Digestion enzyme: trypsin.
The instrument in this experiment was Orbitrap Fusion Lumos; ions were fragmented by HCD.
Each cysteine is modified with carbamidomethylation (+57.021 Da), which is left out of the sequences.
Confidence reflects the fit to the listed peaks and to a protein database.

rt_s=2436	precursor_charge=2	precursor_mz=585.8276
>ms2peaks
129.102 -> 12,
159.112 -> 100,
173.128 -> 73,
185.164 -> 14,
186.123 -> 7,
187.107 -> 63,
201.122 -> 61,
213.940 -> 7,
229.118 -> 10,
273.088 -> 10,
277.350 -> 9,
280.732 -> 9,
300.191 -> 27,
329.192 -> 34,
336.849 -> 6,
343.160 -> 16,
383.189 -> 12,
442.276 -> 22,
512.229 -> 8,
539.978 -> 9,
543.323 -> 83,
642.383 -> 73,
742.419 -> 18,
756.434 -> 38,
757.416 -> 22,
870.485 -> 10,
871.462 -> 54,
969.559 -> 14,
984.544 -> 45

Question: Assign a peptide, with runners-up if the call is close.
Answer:
1) SVLDNVTLGPR	0.99

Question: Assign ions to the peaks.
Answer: 329.19 = y3, 442.28 = y4, 543.32 = y5, 756.43 = y7, 871.46 = y8, 984.54 = y9, 187.11 = b2, 300.19 = b3, 512.23 = b5-NH3, 159.11 = a2, 173.13 = internal-VT-CO, 201.12 = internal-VT, 229.12 = internal-LD, 343.16 = internal-LDN

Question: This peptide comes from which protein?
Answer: ABC transporter, ATP-binding protein GluA (MSMEG_6911, A0R7H1), residues 98 to 108 (other genes whose proteins hold it: 1).

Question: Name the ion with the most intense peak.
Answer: Peak at m/z 159.112, assigned a2: the first 2 residues (SV), charge 1+, minus CO.

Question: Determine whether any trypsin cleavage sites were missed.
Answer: Zero missed sites.